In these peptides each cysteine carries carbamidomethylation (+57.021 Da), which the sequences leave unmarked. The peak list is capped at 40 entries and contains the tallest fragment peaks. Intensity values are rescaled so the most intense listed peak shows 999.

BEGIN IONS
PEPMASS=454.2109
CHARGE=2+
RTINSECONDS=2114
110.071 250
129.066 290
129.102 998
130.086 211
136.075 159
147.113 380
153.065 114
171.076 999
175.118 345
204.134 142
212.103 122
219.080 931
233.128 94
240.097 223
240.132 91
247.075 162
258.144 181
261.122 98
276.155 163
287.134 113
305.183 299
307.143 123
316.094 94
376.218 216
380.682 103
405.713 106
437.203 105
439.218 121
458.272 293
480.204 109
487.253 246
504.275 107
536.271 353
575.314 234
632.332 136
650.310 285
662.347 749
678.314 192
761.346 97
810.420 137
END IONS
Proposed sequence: EQNPYEK, 99%
Molecular formula: C39H58N10O15; Calculated mass: 906.4083 Da; Precursor mass error: -1.2 ppm; Share of listed intensity explained: 32%; Species: Mus musculus; Measured neutral mass: 906.407 Da; Stretches of unproven order: E1-Q2
Annotation:
y1-H2O 129.102
y1-NH3 130.086
Y immonium 136.075
y1 147.113
b2-H2O 240.097
y2-H2O 258.144
y2 276.155
y6-H2O(2+) 380.682
y3 439.218
y4 536.271
y5 650.310
y6-NH3 761.346
Probable second peptide in the scan: DMSAQATGK, 2+, precursor 454.71. Ions: y2 204.134, b2 247.075, y3 305.183, y4 376.218, y5 504.275, y6 575.314, y7 662.347

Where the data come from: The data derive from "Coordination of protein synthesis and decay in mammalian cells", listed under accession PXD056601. The analysed material came from Mus musculus. Peptides were produced with trypsin as the protease. Spectra were recorded on Orbitrap Exploris 480 using HCD fragmentation.